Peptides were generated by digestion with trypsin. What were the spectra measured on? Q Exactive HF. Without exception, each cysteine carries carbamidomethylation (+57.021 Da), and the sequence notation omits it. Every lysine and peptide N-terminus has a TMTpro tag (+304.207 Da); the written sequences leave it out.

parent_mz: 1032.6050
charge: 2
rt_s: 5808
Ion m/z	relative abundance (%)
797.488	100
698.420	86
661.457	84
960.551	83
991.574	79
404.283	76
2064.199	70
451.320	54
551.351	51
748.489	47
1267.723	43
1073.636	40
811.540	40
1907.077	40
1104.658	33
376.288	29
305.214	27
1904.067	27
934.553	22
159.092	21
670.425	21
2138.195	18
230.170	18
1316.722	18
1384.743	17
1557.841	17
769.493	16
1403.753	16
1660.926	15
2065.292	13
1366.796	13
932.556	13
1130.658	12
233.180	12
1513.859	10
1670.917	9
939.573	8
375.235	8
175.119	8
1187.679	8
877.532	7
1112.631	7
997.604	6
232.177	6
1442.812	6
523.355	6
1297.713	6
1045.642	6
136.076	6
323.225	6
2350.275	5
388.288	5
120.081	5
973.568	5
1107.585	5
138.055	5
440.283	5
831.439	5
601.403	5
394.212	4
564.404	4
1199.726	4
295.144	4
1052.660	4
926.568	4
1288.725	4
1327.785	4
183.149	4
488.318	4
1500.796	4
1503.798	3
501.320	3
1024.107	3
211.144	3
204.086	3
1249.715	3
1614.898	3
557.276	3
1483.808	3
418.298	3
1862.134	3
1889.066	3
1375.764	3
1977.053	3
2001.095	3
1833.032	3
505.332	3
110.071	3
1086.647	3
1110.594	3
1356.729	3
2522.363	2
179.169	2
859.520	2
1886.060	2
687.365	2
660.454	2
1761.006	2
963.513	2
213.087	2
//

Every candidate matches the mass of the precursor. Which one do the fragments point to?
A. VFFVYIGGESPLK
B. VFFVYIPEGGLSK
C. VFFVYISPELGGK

(A)
Matched b and y ions stand at 23 for A, 14 for B and 13 for C.

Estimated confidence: 99%
Assignments:
120.08	Imm-F
136.08	Imm-Y
183.15	internal-PL-CO
211.14	internal-PL
295.14	internal-FF
305.21	whole tag
376.29	a1
394.21	internal-FFV
404.28	b1
451.32	y1
523.36	a2
551.35	b2
557.28	internal-FFVY
564.40	y2
661.46	y3
670.43	a3
698.42	b3
748.49	y4
769.49	a4
797.49	b4
859.52	y5-H2O
877.53	y5
932.56	a5
934.55	y6
960.55	b5
973.57	y7-H2O
991.57	y7
1045.64	a6
1073.64	b6
1086.65	y8-H2O
1104.66	y8
1130.66	b7
1187.68	b8
1249.72	y9-H2O
1267.72	y9
1288.73	a9
1316.72	b9
1366.80	y10
1375.76	a10
1403.75	b10
1500.80	b11
1513.86	y11
1660.93	y12
2064.20	precursor